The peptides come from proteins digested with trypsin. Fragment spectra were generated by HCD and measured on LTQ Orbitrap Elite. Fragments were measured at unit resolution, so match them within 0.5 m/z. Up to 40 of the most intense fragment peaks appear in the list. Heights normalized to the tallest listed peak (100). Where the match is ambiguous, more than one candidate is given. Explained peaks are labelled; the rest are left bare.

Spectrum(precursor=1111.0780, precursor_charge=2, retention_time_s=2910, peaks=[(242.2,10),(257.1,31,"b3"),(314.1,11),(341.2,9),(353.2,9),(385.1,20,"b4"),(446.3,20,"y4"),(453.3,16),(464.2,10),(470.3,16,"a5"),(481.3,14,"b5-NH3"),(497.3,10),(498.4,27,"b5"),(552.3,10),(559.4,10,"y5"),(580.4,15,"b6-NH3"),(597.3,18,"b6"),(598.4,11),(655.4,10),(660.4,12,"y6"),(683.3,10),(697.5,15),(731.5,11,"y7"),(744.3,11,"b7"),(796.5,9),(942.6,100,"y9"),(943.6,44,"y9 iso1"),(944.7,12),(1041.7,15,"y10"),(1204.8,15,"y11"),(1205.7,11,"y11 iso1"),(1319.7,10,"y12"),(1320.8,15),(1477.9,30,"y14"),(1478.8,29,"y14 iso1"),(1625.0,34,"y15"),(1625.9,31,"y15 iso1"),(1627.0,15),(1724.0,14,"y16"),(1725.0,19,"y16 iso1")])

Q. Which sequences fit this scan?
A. AGQQLVFGTDYVPNATIAEVK, firm